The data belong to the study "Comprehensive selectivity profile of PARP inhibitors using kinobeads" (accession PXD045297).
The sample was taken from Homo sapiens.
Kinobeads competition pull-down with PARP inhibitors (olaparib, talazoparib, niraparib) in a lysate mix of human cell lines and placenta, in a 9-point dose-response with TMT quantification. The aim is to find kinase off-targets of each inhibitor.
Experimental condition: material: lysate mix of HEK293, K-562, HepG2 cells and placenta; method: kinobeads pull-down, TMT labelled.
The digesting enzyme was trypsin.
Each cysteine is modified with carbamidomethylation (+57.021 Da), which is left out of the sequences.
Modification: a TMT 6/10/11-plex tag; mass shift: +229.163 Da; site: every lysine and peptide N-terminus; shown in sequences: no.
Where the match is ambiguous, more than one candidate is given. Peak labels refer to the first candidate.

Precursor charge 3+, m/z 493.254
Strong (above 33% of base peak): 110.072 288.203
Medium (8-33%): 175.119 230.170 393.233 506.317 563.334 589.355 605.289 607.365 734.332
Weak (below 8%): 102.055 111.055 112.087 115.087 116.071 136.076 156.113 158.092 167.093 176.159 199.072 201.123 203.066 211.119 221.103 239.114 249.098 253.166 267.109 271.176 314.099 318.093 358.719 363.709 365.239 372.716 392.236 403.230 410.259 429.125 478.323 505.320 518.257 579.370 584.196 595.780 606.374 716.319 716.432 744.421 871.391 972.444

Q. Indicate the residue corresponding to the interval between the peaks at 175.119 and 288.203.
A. Observed 113.084, residue mass 113.084, matched to leucine or isoleucine (L/I).

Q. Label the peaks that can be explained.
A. y1 (175.119), y2 (288.203), y3 (403.230), y4 (518.257), y5 (605.289), y6 (734.332), y7 (871.391), y8 (972.444), b1 (393.233), b2 (506.317), b3 (607.365), b4 (744.421), b4 2+ (372.716), b8 2+ (595.780), y1-NH3 (158.092), y2-NH3 (271.176), y6-H2O (716.319), b3-H2O (589.355), b4-H2O 2+ (363.709), a1 (365.239), a2 (478.323), a3 (579.370), a4 (716.432), SD internal (203.066), TH-CO internal (211.119), TH-H2O internal (221.103), TH internal (239.114), HE-H2O internal (249.098), HE internal (267.109), SDD internal (318.093), immonium E (102.055), immonium H (110.072), immonium R-NH3 (112.087), immonium Y (136.076), cleaved tag (230.170)

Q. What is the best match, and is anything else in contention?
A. YITHESDDLR, 99%

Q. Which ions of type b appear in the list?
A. b1, b2, b3, b4 and b8.

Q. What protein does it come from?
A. Serine/threonine-protein kinase D1 (PRKD1, Q15139), residues 859 to 868.

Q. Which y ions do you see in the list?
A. y1, y2, y3, y4, y5, y6, y7 and y8.